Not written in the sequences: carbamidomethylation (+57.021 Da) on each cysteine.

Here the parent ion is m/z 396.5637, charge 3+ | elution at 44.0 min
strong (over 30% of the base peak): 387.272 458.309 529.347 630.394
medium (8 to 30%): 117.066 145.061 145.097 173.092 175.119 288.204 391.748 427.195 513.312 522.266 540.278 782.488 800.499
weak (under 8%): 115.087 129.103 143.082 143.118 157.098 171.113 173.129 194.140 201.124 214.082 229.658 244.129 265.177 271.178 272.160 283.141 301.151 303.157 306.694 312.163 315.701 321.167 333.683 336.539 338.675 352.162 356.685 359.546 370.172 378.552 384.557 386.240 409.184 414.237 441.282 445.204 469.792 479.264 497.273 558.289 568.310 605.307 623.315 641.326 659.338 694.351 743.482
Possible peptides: {"GSSGVGLTAAVLR": "near certain"}
Modifications: none
Elemental formula: C50H90N16O17
Calculated monoisotopic mass: 1186.6670 Da
Precursor mass error: +1.9 ppm
Share of listed intensity explained: 84%
Backbone bonds with an ion: 9 of 12
Protein: DNA replication licensing factor MCM7 (MCM7, P33993)
Protein positions: 408-420
Species: Homo sapiens
Neutral mass: 1186.669 Da
Explained peaks:
mz,ion
458.309,y4
529.347,y5
387.272,y3
630.394,y6
288.204,y2
145.061,b2
800.499,y8
175.119,y1
391.748,y8-H2O^2
117.066,a2
782.488,y8-H2O
540.278,b7-H2O
145.097,int(TA-CO)
173.092,int(TA)
427.195,b6-H2O
513.312,y11-H2O^2
315.701,y6^2
143.118,int(GL-CO)
641.326,b8-H2O
441.282,y4-NH3
469.792,y10-H2O^2
244.129,int(SGV)
214.082,b3-H2O
229.658,y4^2
558.289,b7
271.178,y2-NH3
265.177,y5^2
171.113,int(GL)
301.151,int(SGVG)
445.204,b6
129.103,int(GV-CO)
194.140,y3^2
743.482,y7
115.087,int(AA-CO)
370.172,b5-H2O
143.082,int(AA)
306.694,y6-H2O^2
157.098,int(GV)
659.338,b8
272.160,int(GLT)

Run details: The sample comes from Homo sapiens. Proteins were subjected to digestion with trypsin. Note that fragmentation was by HCD.